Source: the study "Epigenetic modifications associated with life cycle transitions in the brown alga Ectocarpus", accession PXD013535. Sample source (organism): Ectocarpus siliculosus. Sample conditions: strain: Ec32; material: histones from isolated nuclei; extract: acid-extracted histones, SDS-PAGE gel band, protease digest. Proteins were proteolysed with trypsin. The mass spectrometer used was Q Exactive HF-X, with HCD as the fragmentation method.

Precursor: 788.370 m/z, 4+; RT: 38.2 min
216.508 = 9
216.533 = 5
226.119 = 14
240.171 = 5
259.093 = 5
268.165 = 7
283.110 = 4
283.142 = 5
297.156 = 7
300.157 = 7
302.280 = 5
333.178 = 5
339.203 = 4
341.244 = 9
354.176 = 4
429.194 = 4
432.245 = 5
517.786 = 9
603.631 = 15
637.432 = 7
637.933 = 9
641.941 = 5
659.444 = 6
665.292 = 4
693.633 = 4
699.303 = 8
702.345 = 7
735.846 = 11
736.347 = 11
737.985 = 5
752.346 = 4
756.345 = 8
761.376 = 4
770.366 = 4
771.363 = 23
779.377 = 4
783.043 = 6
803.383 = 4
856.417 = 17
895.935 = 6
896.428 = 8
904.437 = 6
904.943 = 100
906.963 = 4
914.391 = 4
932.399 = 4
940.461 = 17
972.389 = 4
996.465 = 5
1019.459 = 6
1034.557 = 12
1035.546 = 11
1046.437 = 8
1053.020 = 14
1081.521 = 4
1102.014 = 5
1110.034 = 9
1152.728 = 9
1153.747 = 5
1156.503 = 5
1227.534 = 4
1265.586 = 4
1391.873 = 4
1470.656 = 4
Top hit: AVEESSSNQGGPQAPGIAGSVAHDKDNDVEGK (secure, 99%)
Chemical formula: C128H204N40O53; Calculated mass: 3149.4497 Da; Matched intensity: 65%; Backbone bonds with an ion: 15 of 31; From protein: RRM domain-containing protein (Esi_0003_0286, D7FW71); Position in protein: 118-149; Precursor neutral mass: 3149.451 Da; Stretches of unproven order: A1-E3, S5-N8, P12-Q13, G16-I17, G19-H23, K25-D28, E30-K32
Ions assigned: 226.12 (int. PQ) | 259.09 (int. EE) | 268.17 (int. PGI) | 283.14 (int. GPQ) | 297.16 (int. PQA) | 300.16 (b3) | 333.18 (y3) | 339.20 (int. APGI) | 354.18 (int. GPQA) | 429.19 (b4) | 432.25 (y4) | 603.63 (y18+++) | 702.35 (y21+++) | 735.85 (y14++) | 736.35 (y14++ M+1) | 771.36 (y15++) | 783.04 (y24+++) | 856.42 (y17++) | 895.94 (y18-H2O++) | 896.43 (y18-NH3++) | 904.44 (y8) | 904.94 (y18++) | 914.39 (b9-H2O) | 932.40 (b9) | 940.46 (y19++) | 972.39 (b10-NH3) | 1019.46 (y9) | 1046.44 (b11) | 1053.02 (y21++) | 1081.52 (y22++) | 1110.03 (y23++) | 1265.59 (y26-H2O++)